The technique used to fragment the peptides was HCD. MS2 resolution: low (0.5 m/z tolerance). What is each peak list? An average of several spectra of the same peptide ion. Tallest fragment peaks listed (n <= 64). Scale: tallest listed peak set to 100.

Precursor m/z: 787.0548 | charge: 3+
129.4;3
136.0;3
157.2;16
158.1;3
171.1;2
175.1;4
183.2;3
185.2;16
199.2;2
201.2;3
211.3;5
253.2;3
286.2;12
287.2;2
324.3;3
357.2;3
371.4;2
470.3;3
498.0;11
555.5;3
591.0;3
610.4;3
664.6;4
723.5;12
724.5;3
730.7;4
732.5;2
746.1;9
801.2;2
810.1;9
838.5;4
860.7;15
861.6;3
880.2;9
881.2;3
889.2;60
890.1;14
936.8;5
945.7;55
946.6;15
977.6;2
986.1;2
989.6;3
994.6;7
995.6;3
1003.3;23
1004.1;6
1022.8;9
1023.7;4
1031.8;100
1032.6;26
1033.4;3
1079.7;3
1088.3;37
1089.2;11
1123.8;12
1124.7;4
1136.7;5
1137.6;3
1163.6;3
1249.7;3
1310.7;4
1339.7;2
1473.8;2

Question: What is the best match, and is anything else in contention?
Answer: LAIGDLGTQYFADRDIFC(+57.02)AGR, confident

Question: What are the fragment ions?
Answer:
- 175.1: y1
- 610.4: y5
- 723.5: y6
- 838.5: y7
- 994.6: y8
- 664.6: y11++
- 746.1: y12++
- 860.7: y14++
- 889.2: y15++
- 945.7: y16++
- 1003.3: y17++
- 1031.8: y18++
- 1088.3: y19++
- 1123.8: y20++
- 185.2: b2
- 470.3: b5
- 286.2: y3-NH3
- 977.6: y8-NH3
- 1163.6: y10-NH3
- 1310.7: y11-NH3
- 880.2: y15-H2O++
- 1022.8: y18-H2O++
- 157.2: a2 or y1-H2O
- 498.0: y8++ or y12+++
- 810.1: y13++ or b15-H2O++
- 136.0: Y immonium
- 724.5: y6 M+1
- 995.6: y8 M+1

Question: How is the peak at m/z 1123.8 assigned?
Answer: The identity of the m/z 1123.8 peak is y20++: the last 20 residues (AIGDLGTQYFADRDIFCAGR), charge 2+.